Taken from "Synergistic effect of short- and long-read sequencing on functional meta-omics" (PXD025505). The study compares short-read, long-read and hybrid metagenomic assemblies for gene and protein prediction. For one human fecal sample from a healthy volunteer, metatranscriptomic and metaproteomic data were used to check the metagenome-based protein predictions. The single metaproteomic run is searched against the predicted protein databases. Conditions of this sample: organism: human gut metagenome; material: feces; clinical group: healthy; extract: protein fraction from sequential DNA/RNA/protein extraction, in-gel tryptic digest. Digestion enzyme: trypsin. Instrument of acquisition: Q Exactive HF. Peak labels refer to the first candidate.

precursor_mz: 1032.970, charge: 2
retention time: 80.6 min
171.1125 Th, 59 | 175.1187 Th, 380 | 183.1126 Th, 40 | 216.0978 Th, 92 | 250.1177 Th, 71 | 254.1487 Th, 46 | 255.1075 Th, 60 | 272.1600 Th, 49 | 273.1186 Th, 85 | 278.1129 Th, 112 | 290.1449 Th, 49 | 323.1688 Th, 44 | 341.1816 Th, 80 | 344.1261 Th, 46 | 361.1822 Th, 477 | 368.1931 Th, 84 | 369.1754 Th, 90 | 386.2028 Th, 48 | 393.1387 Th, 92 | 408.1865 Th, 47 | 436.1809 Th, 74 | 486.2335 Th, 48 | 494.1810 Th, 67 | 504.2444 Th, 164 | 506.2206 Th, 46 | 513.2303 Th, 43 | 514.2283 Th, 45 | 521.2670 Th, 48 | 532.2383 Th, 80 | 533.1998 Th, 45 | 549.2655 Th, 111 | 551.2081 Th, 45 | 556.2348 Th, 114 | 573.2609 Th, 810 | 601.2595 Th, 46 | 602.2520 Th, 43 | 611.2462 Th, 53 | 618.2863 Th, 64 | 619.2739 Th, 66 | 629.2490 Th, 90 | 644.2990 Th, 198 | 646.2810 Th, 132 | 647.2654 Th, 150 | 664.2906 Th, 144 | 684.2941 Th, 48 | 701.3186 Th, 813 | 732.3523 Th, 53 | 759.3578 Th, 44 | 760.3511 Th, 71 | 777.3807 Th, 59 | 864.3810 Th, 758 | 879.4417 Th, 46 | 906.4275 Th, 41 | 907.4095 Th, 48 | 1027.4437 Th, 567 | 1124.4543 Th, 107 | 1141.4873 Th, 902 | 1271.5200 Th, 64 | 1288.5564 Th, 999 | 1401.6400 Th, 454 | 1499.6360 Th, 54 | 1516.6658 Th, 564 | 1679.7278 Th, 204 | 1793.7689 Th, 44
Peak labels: 175.1187 = y1; 290.1449 = y2; 361.1822 = y3; 573.2609 = y5; 644.2990 = y6; 701.3186 = y7; 864.3810 = y8; 1027.4437 = y9; 514.2283 = y9^2+; 1141.4873 = y10; 1288.5564 = y11; 1401.6400 = y12; 1516.6658 = y13; 1679.7278 = y14; 1793.7689 = y15; 171.1125 = b2; 272.1600 = b3; 386.2028 = b4; 549.2655 = b5; 664.2906 = b6; 777.3807 = b7; 273.1186 = y2-NH3; 556.2348 = y5-NH3; 684.2941 = y7-NH3; 1124.4543 = y10-NH3; 1271.5200 = y11-NH3; 1499.6360 = y13-NH3; 254.1487 = b3-H2O; 368.1931 = b4-H2O; 369.1754 = b4-NH3; 532.2383 = b5-NH3; 646.2810 = b6-H2O; 647.2654 = b6-NH3; 759.3578 = b7-H2O; 760.3511 = b7-NH3; 906.4275 = b8-H2O; 907.4095 = b8-NH3; 521.2670 = a5; 216.0978 = internal-TN; 250.1177 = internal-NY-CO; 278.1129 = internal-NY; 393.1387 = internal-NYD; 436.1809 = internal-GTNY; 506.2206 = internal-NYDL
Best hit: LGTNYDLFNYYGAPDADR
Match confidence: firm, 99%
Formula: C93H129N23O31
Calculated monoisotopic mass: 2063.9225 Da